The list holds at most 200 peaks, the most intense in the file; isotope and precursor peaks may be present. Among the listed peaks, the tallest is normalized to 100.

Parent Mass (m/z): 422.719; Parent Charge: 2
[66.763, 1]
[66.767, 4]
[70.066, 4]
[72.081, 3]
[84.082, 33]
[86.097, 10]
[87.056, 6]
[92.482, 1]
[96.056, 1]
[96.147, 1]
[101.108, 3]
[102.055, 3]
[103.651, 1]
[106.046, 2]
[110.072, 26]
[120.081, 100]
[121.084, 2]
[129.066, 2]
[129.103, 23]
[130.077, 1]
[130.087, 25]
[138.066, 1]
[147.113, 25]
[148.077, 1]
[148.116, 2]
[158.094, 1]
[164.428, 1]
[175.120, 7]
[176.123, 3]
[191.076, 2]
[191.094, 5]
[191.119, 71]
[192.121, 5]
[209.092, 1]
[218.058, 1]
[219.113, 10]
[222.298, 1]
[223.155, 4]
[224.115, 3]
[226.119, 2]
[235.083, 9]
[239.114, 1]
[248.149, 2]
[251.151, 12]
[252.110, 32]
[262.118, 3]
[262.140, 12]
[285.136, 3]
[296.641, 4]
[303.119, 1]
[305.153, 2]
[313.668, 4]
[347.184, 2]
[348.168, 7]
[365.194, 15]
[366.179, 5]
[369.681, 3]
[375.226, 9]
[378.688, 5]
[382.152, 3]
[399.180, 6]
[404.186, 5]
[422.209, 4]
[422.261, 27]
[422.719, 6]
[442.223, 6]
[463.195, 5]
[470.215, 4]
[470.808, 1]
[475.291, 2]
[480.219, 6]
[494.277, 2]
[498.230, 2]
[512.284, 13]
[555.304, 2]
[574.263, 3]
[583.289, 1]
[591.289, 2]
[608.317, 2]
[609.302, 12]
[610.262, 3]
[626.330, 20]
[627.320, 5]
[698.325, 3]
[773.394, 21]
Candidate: AFNHLDK
ID confidence: very strong
Competing matches: -
Mods: none; Calculated monoisotopic mass: 843.4239 Da; Share of listed intensity explained: 79%; Bonds covered: 6 of 6; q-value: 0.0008; Protein match: Cysteine protease YraA (yraA1, A0ABY3YVX8); Location: 43-49; Organism: Streptomyces rimosus; Measured neutral mass: 843.423 Da
Peak labels:
y1 +K	147.113
y2 +D	262.140
y3 +L	375.226
y4 +H	512.284
y5 +N	626.330
y5^2	313.668
y6 +F	773.394
b2 +AF	219.113
b4 +NH	470.215
b6 +LD	698.325
y1-H2O	129.103
y1-NH3	130.087
y4-H2O	494.277
y5-H2O	608.317
y5-NH3	609.302
y5-NH3^2	305.153
y6-NH3^2	378.688
a2	191.119
a4	442.223
p^2	422.719
int. HL-CO	223.155
int. NH-CO	224.115
int. HL	251.151
int. NH	252.110
int. FN	262.118
int. NHL	365.194
int. HLD	366.179
int. FNH	399.180
int. NHLD	480.219
Imm-K-NH3	84.082
Imm-L/I	86.097
Imm-N	87.056
Imm-K	101.108
Imm-H	110.072
Imm-F	120.081
Imm-F isotope	121.084
y1 isotope	148.116
a2 isotope	192.121

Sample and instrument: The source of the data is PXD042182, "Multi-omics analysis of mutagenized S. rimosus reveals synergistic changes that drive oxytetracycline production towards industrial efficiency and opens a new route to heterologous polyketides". Sample organism: Streptomyces rimosus subsp. rimosus. The sample: material: cells. Proteolysis was carried out with trypsin. MS used: Q Exactive HF. The software merged each recognised isotope cluster into one peak at charge 1.